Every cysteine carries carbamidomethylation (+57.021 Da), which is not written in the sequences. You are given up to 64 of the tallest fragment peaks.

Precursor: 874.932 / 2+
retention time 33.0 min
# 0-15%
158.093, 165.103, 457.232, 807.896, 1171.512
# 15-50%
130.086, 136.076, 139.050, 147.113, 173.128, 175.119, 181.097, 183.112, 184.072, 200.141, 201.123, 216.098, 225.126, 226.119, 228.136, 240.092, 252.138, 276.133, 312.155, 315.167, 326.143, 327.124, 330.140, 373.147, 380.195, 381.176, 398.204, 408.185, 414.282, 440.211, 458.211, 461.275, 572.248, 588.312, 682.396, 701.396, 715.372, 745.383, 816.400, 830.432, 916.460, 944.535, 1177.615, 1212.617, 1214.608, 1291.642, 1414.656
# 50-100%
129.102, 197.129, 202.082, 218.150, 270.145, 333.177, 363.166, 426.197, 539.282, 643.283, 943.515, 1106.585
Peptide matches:
1) [-18.0106]-EAFQNAYLELGGLGER (confidence 75%)
2) other (confidence 25%)
Fragment matches:
ion	m/z
immonium Y	136.076
y(1)-NH3	158.093
y(1)	175.119
int LGG	228.136
b(3)	330.140
y(4)-NH3	457.232
b(4)	458.211
b(5)	572.248
y(6)	588.312
b(6)	643.283
y(7)	701.396
y(8)	830.432
y(9)	943.515
y(10)	1106.585
y(11)	1177.615
y(12)	1291.642

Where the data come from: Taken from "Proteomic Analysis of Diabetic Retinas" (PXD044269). The sample is from Mus musculus. Recorded for this sample: strain: C57BL/6J; material: retina; extract: global proteome (no glycan enrichment). Protein digestion was performed with trypsin. Precursors were fragmented using HCD; instrument: LTQ Orbitrap Velos.